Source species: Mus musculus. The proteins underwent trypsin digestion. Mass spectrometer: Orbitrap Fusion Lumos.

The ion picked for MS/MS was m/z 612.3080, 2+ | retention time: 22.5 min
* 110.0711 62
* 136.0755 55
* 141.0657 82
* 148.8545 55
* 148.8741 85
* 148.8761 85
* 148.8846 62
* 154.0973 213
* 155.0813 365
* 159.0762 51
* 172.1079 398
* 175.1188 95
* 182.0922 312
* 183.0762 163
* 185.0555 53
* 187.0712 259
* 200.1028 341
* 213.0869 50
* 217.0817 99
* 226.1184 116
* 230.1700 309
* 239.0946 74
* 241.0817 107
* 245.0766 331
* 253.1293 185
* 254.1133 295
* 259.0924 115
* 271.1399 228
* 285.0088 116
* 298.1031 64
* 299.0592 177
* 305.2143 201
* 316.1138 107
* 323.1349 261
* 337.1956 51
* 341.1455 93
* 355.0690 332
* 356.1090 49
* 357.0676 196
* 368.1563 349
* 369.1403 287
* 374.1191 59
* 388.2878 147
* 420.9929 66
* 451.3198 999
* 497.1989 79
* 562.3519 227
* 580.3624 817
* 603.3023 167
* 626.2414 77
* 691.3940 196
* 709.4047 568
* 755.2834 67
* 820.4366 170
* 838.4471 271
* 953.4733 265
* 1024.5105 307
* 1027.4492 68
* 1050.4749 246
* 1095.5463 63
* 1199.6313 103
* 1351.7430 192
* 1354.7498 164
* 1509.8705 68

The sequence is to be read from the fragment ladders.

The uncharged mass of the precursor at m/z 612.3080 (2+) is 1222.601 Da.

Reading the y ions from the C-terminus, with water plus a proton (19.018) as the start:
y1 451.3198: +432.3020 = K(+304.21)
y2 580.3624: +129.0426 = E
y3 709.4047: +129.0423 = E
y4 838.4471: +129.0424 = E
y5 953.4733: +115.0262 = D
y6 1024.5105: +71.0372 = A
y7 1095.5463: +71.0358 = A
From: last y ion; to: whole peptide (MH+); difference: 128.06 = Q

The b series is read from the N-terminus and starts from a proton (1.007):
b2 200.1028: +199.0955 = maybe A + Q; order not shown
b3 271.1399: +71.0371 = A

The spectrum is assigned to QAADEEEK(+304.21), calculated mass 1222.600 Da.

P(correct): 0.99
Peak annotations: int AD-CO at 159.0762, a2 at 172.1079, b2-H2O at 182.0922, b2-NH3 at 183.0762, int AD at 187.0712, b2 at 200.1028, int DE-CO at 217.0817, int EE-H2O at 241.0817, int DE at 245.0766, b3-H2O at 253.1293, b3-NH3 at 254.1133, int EE at 259.0924, b3 at 271.1399, int ADE-H2O at 298.1031, cleaved tag at 305.2143, int ADE at 316.1138, int DEE-H2O at 356.1090, b4-H2O at 368.1563, b4-NH3 at 369.1403, int DEE at 374.1191, y1 at 451.3198, b5-H2O at 497.1989, y2-H2O at 562.3519, y2 at 580.3624, parent-H2O^2+ at 603.3023, b6-H2O at 626.2414, y3-H2O at 691.3940, y3 at 709.4047, b7-H2O at 755.2834, y4-H2O at 820.4366, y4 at 838.4471, y5 at 953.4733, y6 at 1024.5105, y7 at 1095.5463